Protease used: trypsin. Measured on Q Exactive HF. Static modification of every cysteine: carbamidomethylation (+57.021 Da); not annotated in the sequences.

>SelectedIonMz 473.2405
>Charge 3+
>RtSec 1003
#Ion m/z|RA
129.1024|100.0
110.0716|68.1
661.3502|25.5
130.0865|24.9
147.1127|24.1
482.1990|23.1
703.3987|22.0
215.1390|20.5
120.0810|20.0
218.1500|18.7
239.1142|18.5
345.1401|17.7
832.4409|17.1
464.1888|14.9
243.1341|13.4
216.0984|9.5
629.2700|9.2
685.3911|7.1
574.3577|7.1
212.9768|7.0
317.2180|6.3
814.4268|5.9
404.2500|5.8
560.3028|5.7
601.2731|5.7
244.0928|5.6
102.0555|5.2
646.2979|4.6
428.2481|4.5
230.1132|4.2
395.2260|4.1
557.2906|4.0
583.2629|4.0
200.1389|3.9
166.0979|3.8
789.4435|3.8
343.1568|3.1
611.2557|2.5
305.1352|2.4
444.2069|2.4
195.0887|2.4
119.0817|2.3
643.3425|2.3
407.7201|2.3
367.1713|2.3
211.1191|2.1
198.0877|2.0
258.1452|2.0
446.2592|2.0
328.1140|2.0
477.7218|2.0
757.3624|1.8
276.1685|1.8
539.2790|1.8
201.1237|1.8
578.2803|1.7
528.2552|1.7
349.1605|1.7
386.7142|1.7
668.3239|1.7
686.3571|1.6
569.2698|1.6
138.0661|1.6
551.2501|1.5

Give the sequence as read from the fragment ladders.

The precursor sits at m/z 473.2405 with charge 3+, so the neutral mass is 1416.700 Da.

Beginning at water plus a proton (19.018), read the y ions from the C-terminus:
y1 147.1127: +128.0949 = K
y2 218.1500: +71.0373 = A
y3 317.2180: +99.0680 = V
y4 446.2592: +129.0412 = E
y5 560.3028: +114.0436 = N
y6 661.3502: +101.0474 = T
y7 789.4435: +128.0933 = K
From the last y ion to the whole peptide (MH+): 628.26 = an unread stretch

Stepping through the b ions from the N-terminus, beginning from a proton (1.007):
b2 239.1142: +238.1069 = tentatively H + T, order unknown
b3 367.1713: +128.0571 = Q
b4 482.1990: +115.0277 = D
b5 629.2700: +147.0710 = F
b6 757.3624: +128.0924 = K

These singly charged ions give only part of the sequence: [gap 238.1069]QDFKTNEVAK.

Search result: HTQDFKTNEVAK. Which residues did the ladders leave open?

HT weighs 238.107, for the gap of 238.1069.
Whole peptide: calculated 1416.700 Da, measured 1416.700.

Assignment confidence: high
What each peak is: 102.0555: imm(E) | 110.0716: imm(H) | 120.0810: imm(F) | 129.1024: y1-H2O | 130.0865: y1-NH3 | 147.1127: y1 | 198.0877: TN-H2O internal | 200.1389: y2-H2O | 201.1237: y2-NH3 | 211.1191: a2 | 216.0984: TN internal | 218.1500: y2 | 230.1132: TQ internal | 239.1142: b2 | 244.0928: QD internal | 276.1685: FK internal | 317.2180: y3 | 345.1401: TQD internal | 349.1605: b3-H2O | 367.1713: b3 | 386.7142: y7-NH3^2 | 395.2260: y7^2 | 428.2481: y4-H2O | 444.2069: TNEV internal | 446.2592: y4 | 464.1888: b4-H2O | 477.7218: b8-H2O^2 | 482.1990: b4 | 551.2501: b9^2 | 560.3028: y5 | 601.2731: a5 | 611.2557: b5-H2O | 629.2700: b5 | 643.3425: y6-H2O | 661.3502: y6 | 757.3624: b6 | 789.4435: y7